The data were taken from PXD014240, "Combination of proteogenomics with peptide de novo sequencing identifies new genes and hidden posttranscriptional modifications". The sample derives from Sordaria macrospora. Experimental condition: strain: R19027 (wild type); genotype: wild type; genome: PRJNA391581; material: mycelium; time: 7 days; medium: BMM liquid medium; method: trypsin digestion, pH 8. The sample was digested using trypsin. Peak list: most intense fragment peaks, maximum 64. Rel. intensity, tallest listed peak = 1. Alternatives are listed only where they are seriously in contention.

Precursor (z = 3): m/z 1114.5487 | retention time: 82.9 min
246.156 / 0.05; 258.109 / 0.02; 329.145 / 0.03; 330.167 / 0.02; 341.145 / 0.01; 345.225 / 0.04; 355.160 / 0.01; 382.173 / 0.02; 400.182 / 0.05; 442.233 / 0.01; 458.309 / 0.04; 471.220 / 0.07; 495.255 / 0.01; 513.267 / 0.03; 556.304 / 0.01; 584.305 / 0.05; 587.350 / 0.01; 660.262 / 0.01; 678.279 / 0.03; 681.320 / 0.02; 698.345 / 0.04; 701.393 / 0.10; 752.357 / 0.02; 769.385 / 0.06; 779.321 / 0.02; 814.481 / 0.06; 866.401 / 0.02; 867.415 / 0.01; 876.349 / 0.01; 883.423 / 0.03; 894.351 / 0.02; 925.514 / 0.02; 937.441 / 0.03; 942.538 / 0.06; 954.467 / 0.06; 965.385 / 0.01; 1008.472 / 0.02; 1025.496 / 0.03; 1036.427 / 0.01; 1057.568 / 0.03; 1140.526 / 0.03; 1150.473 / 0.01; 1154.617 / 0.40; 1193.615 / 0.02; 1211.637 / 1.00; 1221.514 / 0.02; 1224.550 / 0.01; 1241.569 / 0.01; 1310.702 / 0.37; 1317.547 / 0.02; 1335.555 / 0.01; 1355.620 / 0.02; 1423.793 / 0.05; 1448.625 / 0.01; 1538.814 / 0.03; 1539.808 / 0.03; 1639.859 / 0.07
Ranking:
1. AAADAALNANAADTGGSM(ox)ITDIVGPDQINEIVAR	99%
Chemical formula: C138H229N41O53S; Calculated mass: 3340.6205 Da; Intensity explained: 92%; Protein match: Clp R domain-containing protein (SMACR_08097, A0A8S8ZQW4); Position in protein: 540-573; Organism: Sordaria macrospora; Neutral mass: 3340.624 Da; Order not fixed by the main ion series: A1-D4, S17-I19, A33-R34
Interpreted peaks: y2 246.156, int(AAD) 258.109, b4 329.145, int(ITD) 330.167, int(PDQ) 341.145, y3 345.225, b5-H2O 382.173, b5 400.182, y4 458.309, b6 471.220, b7 584.305, y5 587.350, b8-NH3 681.320, b8 698.345, y6 701.393, b9-NH3 752.357, b9 769.385, y7 814.481, b10-NH3 866.401, b10 883.423, y8-NH3 925.514, b11-NH3 937.441, y8 942.538, b11 954.467, b12-NH3 1008.472, b12 1025.496, y9 1057.568, b13 1140.526, y10 1154.617, y11-H2O 1193.615, y11 1211.637, b14-NH3 1224.550, b14 1241.569, y12 1310.702, b16 1355.620, y13 1423.793, y14 1538.814, y14 isotope 1539.808, y15 1639.859